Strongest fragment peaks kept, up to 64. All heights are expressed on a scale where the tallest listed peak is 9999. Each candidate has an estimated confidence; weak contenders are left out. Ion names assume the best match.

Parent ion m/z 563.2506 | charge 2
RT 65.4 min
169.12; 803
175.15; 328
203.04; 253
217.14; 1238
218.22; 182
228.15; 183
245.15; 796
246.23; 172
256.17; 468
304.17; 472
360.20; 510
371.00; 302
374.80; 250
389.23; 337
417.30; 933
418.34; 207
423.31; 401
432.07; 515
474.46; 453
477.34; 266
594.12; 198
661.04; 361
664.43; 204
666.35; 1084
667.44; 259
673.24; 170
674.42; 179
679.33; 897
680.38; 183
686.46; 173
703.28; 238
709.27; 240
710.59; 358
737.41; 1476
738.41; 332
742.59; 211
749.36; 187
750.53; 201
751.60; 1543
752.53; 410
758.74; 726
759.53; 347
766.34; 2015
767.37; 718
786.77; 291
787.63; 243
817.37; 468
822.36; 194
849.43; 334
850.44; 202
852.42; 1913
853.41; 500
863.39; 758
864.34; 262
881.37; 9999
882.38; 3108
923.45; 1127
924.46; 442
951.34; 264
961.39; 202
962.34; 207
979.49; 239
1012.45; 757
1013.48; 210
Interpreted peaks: 175.15 = y1+; 304.17 = y2+; 417.30 = y3+; 679.33 = y5+; 766.34 = y6+; 881.37 = y7+; 1012.45 = y8+; 245.15 = b2+; 360.20 = b3+; 709.27 = b6+; 822.36 = b7+; 951.34 = b8+; 749.36 = y6-NH3+; 863.39 = y7-H2O+; 217.14 = a2+; 923.45 = a8+; 418.34 = y3+ isotope; 680.38 = y5+ isotope; 767.37 = y6+ isotope; 882.38 = y7+ isotope; 1013.48 = y8+ isotope
Candidates, best first: {"LMDSM(ox)DLER": 0.99}
Calculated mass: 1124.4842 Da | Precursor mass error: +2.2 ppm | Explained intensity: 58% | Protein: Large ribosomal subunit assembly factor BipA (bipA, A0A150WCS3) | Taxon: Bdellovibrio bacteriovorus | Order not shown by the fragments: M5-D6

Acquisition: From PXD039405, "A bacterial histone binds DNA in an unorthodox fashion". Conditions of this sample: organism: Bdellovibrio bacteriovorus; material: cells; extract: sucrose gradient top fraction (soluble cytosolic proteins); method: LTQ Orbitrap Velos, CID, 120 min stepped gradient. The digest was prepared with trypsin. Fragmentation mode: CID. Low-resolution MS/MS; allow 0.5 m/z on fragment masses.